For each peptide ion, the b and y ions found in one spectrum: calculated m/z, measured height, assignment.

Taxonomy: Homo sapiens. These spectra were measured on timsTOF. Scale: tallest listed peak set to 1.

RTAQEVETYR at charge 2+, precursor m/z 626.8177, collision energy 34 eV
mz 329.193; h 0.34; ion b3,
mz 439.230; h 0.50; ion y3,
mz 457.252; h 0.76; ion b4,
mz 568.273; h 0.13; ion y4,
mz 586.294; h 0.56; ion b5,
mz 667.341; h 0.25; ion y5,
mz 685.363; h 0.39; ion b6,
mz 796.384; h 0.52; ion y6,
mz 814.405; h 0.78; ion b7,
mz 915.453; h 1.00; ion b8,
mz 924.442; h 0.17; ion y7,
mz 995.479; h 0.32; ion y8,
mz 1078.516; h 0.29; ion b9,
mz 1096.527; h 0.13; ion y9

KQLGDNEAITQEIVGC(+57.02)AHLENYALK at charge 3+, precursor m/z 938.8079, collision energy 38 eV
mz 494.297; h 0.96; ion y4,
mz 542.293; h 1.00; ion b5,
mz 599.807; h 0.38; ion b11++,
mz 608.340; h 0.89; ion y5,
mz 638.311; h 0.53; ion y11++,
mz 687.845; h 0.74; ion y12++,
mz 720.870; h 0.88; ion b13++,
mz 785.379; h 0.64; ion b7,
mz 850.467; h 0.44; ion y7,
mz 969.500; h 0.30; ion b9,
mz 1039.520; h 0.93; ion b19++,
mz 1275.615; h 0.34; ion y11

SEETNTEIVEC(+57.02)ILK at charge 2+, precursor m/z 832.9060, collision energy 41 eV
mz 346.124; h 0.70; ion b3,
mz 373.281; h 0.94; ion y3,
mz 447.172; h 0.50; ion b4,
mz 533.312; h 0.48; ion y4,
mz 561.215; h 0.31; ion b5,
mz 662.263; h 0.76; ion b6,
mz 662.354; h 0.35; ion y5,
mz 761.423; h 0.91; ion y6,
mz 791.305; h 1.00; ion b7,
mz 874.507; h 0.68; ion y7,
mz 1003.549; h 0.37; ion y8,
mz 1104.597; h 0.20; ion y9,
mz 1218.640; h 0.32; ion y10,
mz 1292.531; h 0.29; ion b11,
mz 1319.688; h 0.32; ion y11

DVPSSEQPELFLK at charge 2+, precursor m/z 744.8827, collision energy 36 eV
mz 520.349; h 0.42; ion y4,
mz 615.262; h 0.58; ion b6,
mz 746.445; h 0.38; ion y6,
mz 874.503; h 0.52; ion y7,
mz 1003.546; h 0.28; ion y8,
mz 1090.578; h 1.00; ion y9,
mz 1177.610; h 0.25; ion y10

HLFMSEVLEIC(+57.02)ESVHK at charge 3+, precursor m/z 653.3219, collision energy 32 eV
mz 251.150; h 0.39; ion b2,
mz 284.172; h 0.44; ion y2,
mz 383.240; h 0.34; ion y3,
mz 470.272; h 0.72; ion y4,
mz 599.315; h 0.37; ion y5,
mz 600.310; h 0.44; ion b10++,
mz 616.291; h 1.00; ion b5,
mz 745.334; h 0.63; ion b6,
mz 759.345; h 0.68; ion y6,
mz 844.402; h 0.43; ion b7,
mz 872.429; h 0.76; ion y7,
mz 1001.472; h 0.44; ion y8,
mz 1086.529; h 0.51; ion b9,
mz 1114.556; h 0.33; ion y9

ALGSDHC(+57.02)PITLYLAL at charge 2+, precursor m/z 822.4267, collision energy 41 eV
mz 203.139; h 0.30; ion y2,
mz 316.223; h 0.63; ion y3,
mz 444.209; h 0.27; ion b5,
mz 479.286; h 0.42; ion y4,
mz 581.268; h 0.26; ion b6,
mz 592.370; h 0.14; ion y5,
mz 693.418; h 0.25; ion y6,
mz 741.298; h 1.00; ion b7,
mz 838.351; h 0.08; ion b8,
mz 903.555; h 0.17; ion y8,
mz 951.435; h 0.42; ion b9,
mz 1052.483; h 0.28; ion b10,
mz 1165.567; h 0.84; ion b11,
mz 1328.630; h 0.33; ion b12,
mz 1441.714; h 0.21; ion b13,
mz 1512.752; h 0.13; ion b14